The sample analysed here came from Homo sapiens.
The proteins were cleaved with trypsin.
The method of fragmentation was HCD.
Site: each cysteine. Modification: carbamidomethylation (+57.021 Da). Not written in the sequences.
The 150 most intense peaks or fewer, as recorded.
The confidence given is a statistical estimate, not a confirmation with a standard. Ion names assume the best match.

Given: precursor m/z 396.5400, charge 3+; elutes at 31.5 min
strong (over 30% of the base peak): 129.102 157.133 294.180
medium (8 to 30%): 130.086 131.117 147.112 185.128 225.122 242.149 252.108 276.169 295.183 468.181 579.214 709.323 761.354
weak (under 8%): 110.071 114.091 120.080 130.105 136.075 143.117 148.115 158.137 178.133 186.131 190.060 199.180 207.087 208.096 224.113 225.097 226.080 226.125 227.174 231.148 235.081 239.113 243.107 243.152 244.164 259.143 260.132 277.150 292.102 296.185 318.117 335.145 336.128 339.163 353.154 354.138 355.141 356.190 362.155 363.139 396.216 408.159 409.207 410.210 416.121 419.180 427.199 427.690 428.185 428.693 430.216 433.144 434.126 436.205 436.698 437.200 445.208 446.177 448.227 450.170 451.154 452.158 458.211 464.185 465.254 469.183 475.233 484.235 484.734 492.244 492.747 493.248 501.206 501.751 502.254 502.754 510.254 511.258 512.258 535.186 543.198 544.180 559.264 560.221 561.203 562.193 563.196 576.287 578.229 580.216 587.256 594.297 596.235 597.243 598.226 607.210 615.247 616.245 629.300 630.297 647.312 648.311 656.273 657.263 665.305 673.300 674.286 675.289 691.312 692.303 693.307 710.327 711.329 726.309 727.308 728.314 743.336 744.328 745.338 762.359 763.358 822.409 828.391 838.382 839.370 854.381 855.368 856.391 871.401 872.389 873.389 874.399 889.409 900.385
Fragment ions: y1 (147.112) | y2 (294.180) | y3 (409.207) | y4 (510.254) | y5 (647.312) | y6 (761.354) | y7 (889.409) | y7^2 (445.208) | y8^2 (501.751) | b2 (185.128) | y1-H2O (129.102) | y1-NH3 (130.086) | y2-H2O (276.169) | y2-NH3 (277.150) | y4-H2O (492.244) | y5-H2O (629.300) | y6-NH3 (744.328) | y7-H2O (871.401) | y7-NH3 (872.389) | y7-H2O^2 (436.205) | y7-NH3^2 (436.698) | a2 (157.133) | internal-IL-CO (199.180) | internal-NH-CO (224.113) | internal-IL (227.174) | internal-HT (239.113) | internal-LQ (242.149) | internal-QN (243.107) | internal-NH (252.108) | internal-NHT-H2O (335.145) | internal-HTD-H2O (336.128) | internal-NHT (353.154) | internal-HTD (354.138) | internal-LQN (356.190) | internal-NHTD (468.181) | internal-LQNH (493.248) | internal-HTDF (501.206) | imm(H) (110.071) | imm(F) (120.080) | y1-H2O isotope (130.105) | y1 isotope (148.115) | a2 isotope (158.137) | b2 isotope (186.131) | internal-LQ isotope (243.152) | y2 isotope (295.183) | y2 2nd isotope (296.185) | internal-HTD isotope (355.141) | y3 isotope (410.210) | y7-NH3^2 isotope (437.200) | internal-NHTD isotope (469.183) | y8^2 isotope (502.254) | y8^2 2nd isotope (502.754) | y4 isotope (511.258) | y4 2nd isotope (512.258) | y5 isotope (648.311) | y6-NH3 isotope (745.338) | y6 isotope (762.359) | y6 2nd isotope (763.358) | y7-NH3 isotope (873.389) | y7-NH3 2nd isotope (874.399)
Match: AILQNHTDFK as its M+1 isotope, probability 0.90
Mods: none; Calculated mass: 1185.6142 Da; Protein match: Histone-arginine methyltransferase CARM1 (CARM1, Q86X55); Location: 175-184; Species: Homo sapiens; Measured neutral mass: 1186.598 Da (M+1 peak); Residues whose order the peaks leave open: A1-I2